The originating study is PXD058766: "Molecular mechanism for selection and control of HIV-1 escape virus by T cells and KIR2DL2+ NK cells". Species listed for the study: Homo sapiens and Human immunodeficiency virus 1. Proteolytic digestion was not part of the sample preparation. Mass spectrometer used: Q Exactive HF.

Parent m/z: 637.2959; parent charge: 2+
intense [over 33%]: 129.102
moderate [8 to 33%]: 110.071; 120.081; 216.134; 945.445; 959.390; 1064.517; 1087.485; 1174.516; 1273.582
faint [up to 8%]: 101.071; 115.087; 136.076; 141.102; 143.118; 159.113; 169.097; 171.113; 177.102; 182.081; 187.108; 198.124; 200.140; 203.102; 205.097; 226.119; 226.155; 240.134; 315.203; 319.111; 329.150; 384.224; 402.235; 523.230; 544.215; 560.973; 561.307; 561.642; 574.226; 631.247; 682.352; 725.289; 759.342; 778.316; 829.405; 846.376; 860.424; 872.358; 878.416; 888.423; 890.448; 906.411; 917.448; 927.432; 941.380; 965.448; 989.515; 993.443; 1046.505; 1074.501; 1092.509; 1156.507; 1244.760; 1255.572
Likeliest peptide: VSKSFSDHGFY (confident, 99%)
PTMs: none
Elemental formula: C59H80N14O18
Monoisotopic mass: 1272.5775 Da
Protein's organism: Homo sapiens
Measured neutral mass: 1272.577 Da
Stretches of unproven order: S6-D7
Assignments: 110.071 (imm H) | 120.081 (imm F) | 136.076 (imm Y) | 159.113 (a2) | 169.097 (b2-H2O) | 182.081 (y1) | 187.108 (b2) | 315.203 (b3) | 329.150 (y2) | 384.224 (b4-H2O) | 402.235 (b4) | 523.230 (y4) | 725.289 (y6) | 860.424 (a8) | 872.358 (y7) | 888.423 (b8) | 917.448 (a9) | 927.432 (b9-H2O) | 941.380 (y8-H2O) | 945.445 (b9) | 959.390 (y8) | 1064.517 (a10) | 1074.501 (b10-H2O) | 1087.485 (y9) | 1092.509 (b10) | 1156.507 (y10-H2O) | 1174.516 (y10) | 1273.582 (precursor)